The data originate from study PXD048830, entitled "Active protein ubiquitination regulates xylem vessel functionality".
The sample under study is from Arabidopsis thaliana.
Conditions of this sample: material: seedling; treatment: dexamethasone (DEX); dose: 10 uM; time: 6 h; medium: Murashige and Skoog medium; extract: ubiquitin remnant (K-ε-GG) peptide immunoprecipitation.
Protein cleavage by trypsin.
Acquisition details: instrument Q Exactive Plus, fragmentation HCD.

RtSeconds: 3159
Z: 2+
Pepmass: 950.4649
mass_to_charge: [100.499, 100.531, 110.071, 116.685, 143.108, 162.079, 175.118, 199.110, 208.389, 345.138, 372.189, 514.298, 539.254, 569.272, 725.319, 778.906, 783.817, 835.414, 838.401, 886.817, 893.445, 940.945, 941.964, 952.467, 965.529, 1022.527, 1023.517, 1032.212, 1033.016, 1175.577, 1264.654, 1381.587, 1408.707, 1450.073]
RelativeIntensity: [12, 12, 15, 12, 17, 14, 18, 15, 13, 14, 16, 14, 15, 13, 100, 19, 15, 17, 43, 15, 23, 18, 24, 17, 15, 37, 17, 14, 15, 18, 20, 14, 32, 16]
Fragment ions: 175.12: y1 | 345.14: b3 | 514.30: SK[GG]AL internal | 539.25: y5 | 725.32: y7 | 835.41: y15(2+) | 838.40: y8 | 1022.53: y10 | 1264.65: y11 | 1408.71: y13
Possible identities:
  TENFGSK[GG]ALIGEGSYGR - 99%
Modifications: a diglycine remnant of ubiquitin on K7
Formula: C81H126N24O29
Mass error: +1.6 ppm
Explained intensity: 45%
Bonds covered: 9 of 16
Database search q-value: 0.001
Precursor neutral mass: 1898.915 Da
Residues whose order the peaks leave open: T1-E2, G5-S6, A8-L9, G11-E12, G13-G16